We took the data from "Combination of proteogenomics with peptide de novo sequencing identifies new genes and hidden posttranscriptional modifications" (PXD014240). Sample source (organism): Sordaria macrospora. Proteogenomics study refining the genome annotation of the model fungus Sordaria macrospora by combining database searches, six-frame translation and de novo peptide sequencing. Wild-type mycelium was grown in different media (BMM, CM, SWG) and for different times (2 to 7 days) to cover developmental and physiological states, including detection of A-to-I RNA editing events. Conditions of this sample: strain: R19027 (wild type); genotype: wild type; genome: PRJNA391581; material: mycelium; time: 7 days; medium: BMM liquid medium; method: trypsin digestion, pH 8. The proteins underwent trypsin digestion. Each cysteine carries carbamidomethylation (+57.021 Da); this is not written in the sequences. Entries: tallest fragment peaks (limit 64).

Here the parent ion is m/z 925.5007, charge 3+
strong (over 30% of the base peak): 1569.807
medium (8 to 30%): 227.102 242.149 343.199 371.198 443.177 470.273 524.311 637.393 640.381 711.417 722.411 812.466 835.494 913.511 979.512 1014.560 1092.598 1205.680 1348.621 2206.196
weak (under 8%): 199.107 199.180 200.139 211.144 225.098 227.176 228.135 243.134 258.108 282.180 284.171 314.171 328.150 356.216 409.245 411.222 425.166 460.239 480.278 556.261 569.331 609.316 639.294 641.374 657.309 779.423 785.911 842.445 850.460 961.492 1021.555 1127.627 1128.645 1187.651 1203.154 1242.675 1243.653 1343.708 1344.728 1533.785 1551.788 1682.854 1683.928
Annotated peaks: 284.171 [y2]; 470.273 [y4]; 569.331 [y5]; 640.381 [y6]; 711.417 [y7]; 356.216 [y7^2]; 812.466 [y8]; 913.511 [y9]; 1014.560 [y10]; 1127.627 [y11]; 1242.675 [y12]; 1343.708 [y13]; 1569.807 [y15]; 2206.196 [y21]; 242.149 [b3]; 371.198 [b4]; 779.423 [b8]; 850.460 [b9]; 979.512 [b10]; 1092.598 [b11]; 1205.680 [b12]; 1551.788 [y15-H2O]; 961.492 [b10-H2O]; 1187.651 [b12-H2O]; 343.199 [a4]; 199.107 [internal PT]; 199.180 [internal LL-CO]; 211.144 [internal PI]; 225.098 [internal SH]; 227.102 [internal EP]; 227.176 [internal LL]; 243.134 [internal EL]; 258.108 [internal AGE]; 282.180 [internal PIA]; 314.171 [internal IAE]; 328.150 [internal EPT]; 409.245 [internal PTPI]; 411.222 [internal PIAE]; 443.177 [internal PETD]; 524.311 [internal PIAEL]; 556.261 [internal PETDL]; 637.393 [internal PIAELL]; 657.309 [internal PETDLT]
Rank 1: LAGEPTPIAELLPETDLTTTAAVVSHK
Match probability: 99%
Lower-ranked matches: none found
Elemental formula: C123H204N30O42
Matched intensity: 80%
Backbone bonds with an ion: 19 of 26
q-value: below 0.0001
Precursor neutral mass: 2773.480 Da